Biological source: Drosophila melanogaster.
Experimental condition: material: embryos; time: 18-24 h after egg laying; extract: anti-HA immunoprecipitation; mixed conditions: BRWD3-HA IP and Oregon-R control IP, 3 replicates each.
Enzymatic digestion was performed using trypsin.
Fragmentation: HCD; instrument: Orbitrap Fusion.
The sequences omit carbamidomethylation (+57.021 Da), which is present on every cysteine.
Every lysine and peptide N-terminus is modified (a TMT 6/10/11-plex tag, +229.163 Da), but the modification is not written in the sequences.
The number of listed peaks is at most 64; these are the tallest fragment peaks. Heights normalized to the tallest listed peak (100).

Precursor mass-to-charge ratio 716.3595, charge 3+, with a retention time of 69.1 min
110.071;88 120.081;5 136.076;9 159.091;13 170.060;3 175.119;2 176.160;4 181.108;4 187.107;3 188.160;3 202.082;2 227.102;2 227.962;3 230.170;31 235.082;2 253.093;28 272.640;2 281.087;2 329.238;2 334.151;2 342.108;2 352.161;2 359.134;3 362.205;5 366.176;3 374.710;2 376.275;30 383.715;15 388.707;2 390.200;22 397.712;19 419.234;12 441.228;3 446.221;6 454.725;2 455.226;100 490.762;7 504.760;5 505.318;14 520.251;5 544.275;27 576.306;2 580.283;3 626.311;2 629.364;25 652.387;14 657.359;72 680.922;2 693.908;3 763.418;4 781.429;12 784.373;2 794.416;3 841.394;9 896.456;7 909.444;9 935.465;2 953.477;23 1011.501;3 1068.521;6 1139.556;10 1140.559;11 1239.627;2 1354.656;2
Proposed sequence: CPGLHDVWGDEFEK, probability 99%
Modifications: only the fixed ones; Molecular formula: C91[13C]8H145N21[15N]2O28S; Theoretical neutral mass: 2146.0559 Da; Explained intensity: 83%; Cleavages seen: 12 of 13; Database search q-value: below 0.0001; From protein: Ribonucleoside-diphosphate reductase large subunit (RnrL, P48591); Organism: Drosophila melanogaster
Peak labels:
110.071;88 [H immonium] 120.081;5 [F immonium] 136.076;9 [?] 159.091;13 [W immonium] 170.060;3 [?] 175.119;2 [?] 176.160;4 [?] 181.108;4 [?] 187.107;3 [?] 188.160;3 [?] 202.082;2 [?] 227.102;2 [?] 227.962;3 [?] 230.170;31 [intact tag] 235.082;2 [?] 253.093;28 [int. HD] 272.640;2 [?] 281.087;2 [?] 329.238;2 [?] 334.151;2 [?] 342.108;2 [?] 352.161;2 [int. HDV] 359.134;3 [int. WGD] 362.205;5 [a1] 366.176;3 [int. LHD] 374.710;2 [?] 376.275;30 [y1] 383.715;15 [?] 388.707;2 [b5-H2O^2] 390.200;22 [b1] 397.712;19 [b5^2] 419.234;12 [?] 441.228;3 [?] 446.221;6 [b6-H2O^2] 454.725;2 [?] 455.226;100 [b6^2] 490.762;7 [?] 504.760;5 [b7^2] 505.318;14 [y2] 520.251;5 [int. PGLHD] 544.275;27 [b3] 576.306;2 [?] 580.283;3 [?] 626.311;2 [b9^2] 629.364;25 [a4] 652.387;14 [y3] 657.359;72 [b4] 680.922;2 [?] 693.908;3 [?] 763.418;4 [y4-H2O] 781.429;12 [y4] 784.373;2 [?] 794.416;3 [b5] 841.394;9 [?] 896.456;7 [y5] 909.444;9 [b6] 935.465;2 [y6-H2O] 953.477;23 [y6] 1011.501;3 [?] 1068.521;6 [?] 1139.556;10 [y7] 1140.559;11 [y7 M+1] 1239.627;2 [?] 1354.656;2 [?]